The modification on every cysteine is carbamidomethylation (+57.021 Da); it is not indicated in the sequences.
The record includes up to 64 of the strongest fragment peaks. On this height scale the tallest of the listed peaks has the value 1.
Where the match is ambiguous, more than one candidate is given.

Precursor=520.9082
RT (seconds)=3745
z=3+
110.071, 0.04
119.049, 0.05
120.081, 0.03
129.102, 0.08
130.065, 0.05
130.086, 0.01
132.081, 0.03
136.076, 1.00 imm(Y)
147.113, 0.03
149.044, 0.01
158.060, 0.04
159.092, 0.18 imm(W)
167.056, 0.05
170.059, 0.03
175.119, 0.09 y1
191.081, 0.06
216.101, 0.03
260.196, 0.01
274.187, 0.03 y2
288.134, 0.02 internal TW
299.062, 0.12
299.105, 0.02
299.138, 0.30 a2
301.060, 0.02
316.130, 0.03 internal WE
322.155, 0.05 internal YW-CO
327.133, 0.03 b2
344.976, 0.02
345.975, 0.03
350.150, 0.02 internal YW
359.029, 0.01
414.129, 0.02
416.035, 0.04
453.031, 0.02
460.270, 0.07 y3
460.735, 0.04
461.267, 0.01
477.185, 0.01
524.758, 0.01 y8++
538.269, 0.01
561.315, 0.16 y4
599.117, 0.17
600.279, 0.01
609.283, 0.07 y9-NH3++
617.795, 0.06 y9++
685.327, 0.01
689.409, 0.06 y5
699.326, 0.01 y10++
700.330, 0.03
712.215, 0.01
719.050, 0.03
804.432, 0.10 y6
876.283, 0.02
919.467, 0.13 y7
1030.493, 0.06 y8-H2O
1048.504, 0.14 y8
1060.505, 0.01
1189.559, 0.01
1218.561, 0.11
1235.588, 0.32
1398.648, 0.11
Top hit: YYWEDDKTWVR [near certain]
Calculated mass: 1559.7045 Da; Precursor mass error: -1.1 ppm; Intensity explained: 59%; From protein: Dynein heavy chain at 62B (Dhc62B, Q7KVA7); Taxon: Drosophila melanogaster; Stretches of unproven order: none

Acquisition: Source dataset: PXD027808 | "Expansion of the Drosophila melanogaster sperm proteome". Derived from Drosophila melanogaster. Conditions of this sample: strain: w1118; material: sperm from seminal vesicles; time: 7 days old; medium: cornmeal medium. Cleavage enzyme: trypsin. Spectrometer: Q Exactive.